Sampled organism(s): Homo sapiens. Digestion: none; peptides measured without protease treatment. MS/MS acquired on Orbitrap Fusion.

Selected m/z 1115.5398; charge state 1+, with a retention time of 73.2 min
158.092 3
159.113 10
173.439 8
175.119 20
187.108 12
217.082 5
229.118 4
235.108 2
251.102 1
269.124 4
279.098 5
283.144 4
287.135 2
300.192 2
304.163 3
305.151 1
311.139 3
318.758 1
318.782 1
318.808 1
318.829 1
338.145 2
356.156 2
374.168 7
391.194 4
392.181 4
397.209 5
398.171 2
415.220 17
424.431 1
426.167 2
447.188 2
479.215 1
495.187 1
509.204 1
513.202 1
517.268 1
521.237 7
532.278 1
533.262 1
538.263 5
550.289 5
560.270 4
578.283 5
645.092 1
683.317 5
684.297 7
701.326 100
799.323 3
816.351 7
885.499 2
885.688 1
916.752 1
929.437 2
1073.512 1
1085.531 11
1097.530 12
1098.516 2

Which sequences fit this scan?
SVLDYFSER (near certain)

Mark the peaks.
175.119: y1 +R
304.163: y2 +E
391.194: y3 +S
538.263: y4 +F
701.326: y5 +Y
816.351: y6 +D
929.437: y7 +L
187.108: b2 +SV
300.192: b3 +L
415.220: b4 +D
578.283: b5 +Y
521.237: y4-NH3
683.317: y5-H2O
684.297: y5-NH3
799.323: y6-NH3
397.209: b4-H2O
560.270: b5-H2O
159.113: a2
550.289: a5
1097.530: parent-H2O
1098.516: parent-NH3
217.082: internal SE
229.118: internal LD
235.108: internal FS
251.102: internal DY-CO
279.098: internal DY
283.144: internal YF-CO
311.139: internal YF
392.181: internal LDY
398.171: internal YFS
426.167: internal DYF
513.202: internal DYFS